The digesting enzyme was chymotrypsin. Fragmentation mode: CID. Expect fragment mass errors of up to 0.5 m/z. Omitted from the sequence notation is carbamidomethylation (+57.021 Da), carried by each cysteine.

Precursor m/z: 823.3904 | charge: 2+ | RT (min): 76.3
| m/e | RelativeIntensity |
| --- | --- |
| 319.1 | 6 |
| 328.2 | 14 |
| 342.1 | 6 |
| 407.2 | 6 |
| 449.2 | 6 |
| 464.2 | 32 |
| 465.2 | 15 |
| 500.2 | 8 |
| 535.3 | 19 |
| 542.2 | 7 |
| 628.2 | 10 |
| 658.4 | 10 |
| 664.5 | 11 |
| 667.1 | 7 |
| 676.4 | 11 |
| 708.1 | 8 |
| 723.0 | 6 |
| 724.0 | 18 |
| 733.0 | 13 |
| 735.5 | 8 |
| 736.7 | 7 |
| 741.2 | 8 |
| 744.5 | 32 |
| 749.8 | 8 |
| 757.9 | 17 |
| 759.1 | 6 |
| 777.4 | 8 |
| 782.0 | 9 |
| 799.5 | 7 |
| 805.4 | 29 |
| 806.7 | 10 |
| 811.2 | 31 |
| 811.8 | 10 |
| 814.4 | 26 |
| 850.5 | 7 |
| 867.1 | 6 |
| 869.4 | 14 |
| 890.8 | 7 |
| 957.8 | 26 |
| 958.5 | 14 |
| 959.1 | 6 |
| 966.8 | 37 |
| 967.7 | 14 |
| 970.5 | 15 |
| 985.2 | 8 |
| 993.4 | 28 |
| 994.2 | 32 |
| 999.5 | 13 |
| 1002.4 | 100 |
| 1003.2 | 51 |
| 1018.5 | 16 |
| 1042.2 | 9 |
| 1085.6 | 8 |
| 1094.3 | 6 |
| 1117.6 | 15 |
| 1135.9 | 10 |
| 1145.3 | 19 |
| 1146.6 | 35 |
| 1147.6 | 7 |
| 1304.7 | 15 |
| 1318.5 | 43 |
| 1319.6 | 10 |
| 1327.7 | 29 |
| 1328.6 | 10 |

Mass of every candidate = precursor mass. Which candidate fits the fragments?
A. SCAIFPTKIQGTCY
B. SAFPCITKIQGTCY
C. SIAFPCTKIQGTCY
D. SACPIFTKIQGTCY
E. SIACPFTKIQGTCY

Result: D, SACPIFTKIQGTCY. Number of matched b and y ions: 15 for A, 14 for B, 13 for C, 17 for D and 14 for E.

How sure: 99%
Annotated peaks:
b3 319.1
y2 342.1
y4 500.2
y5 628.2
b6-H2O 658.4
y11(2+) 664.5
b6 676.4
b13(2+) 733.0
y12-H2O(2+) 735.5
y6 741.2
y12(2+) 744.5
b7 777.4
prec-H2O(2+) 814.4
y7 869.4
y8 970.5
b9 1018.5
y9 1117.6
b10 1146.6
b10 iso1 1147.6
b12 1304.7
y11 1327.7
y11 iso1 1328.6